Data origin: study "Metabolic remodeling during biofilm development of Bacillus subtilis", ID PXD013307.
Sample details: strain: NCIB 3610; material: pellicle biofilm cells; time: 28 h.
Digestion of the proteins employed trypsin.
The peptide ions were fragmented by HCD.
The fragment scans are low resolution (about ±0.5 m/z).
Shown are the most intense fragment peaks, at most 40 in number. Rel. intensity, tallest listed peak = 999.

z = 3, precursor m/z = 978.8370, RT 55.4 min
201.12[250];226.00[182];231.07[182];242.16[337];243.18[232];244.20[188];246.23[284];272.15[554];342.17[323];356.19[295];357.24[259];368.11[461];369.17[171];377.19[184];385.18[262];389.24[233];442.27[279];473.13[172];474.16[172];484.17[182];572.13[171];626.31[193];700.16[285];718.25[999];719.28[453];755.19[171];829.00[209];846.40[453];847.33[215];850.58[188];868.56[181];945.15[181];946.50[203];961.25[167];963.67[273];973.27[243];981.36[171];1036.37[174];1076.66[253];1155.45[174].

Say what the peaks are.
246.23: y2 | 377.19: y3 | 718.25: y6 | 846.40: y7 | 1076.66: y9 | 1155.45: y19^2 | 201.12: b2 | 272.15: b3 | 385.18: b4 | 626.31: b6 | 868.56: b8 | 850.58: b8-H2O | 963.67: b9-H2O | 719.28: y6+i | 847.33: y7+i

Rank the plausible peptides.
* EAALKLELLTEEQFNEMVKPEDMVK | almost certain, 99%

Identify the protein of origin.
Fumarate hydratase class II (fumC, P07343), residues 435 to 459.

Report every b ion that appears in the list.
b2, b3, b4, b6 and b8.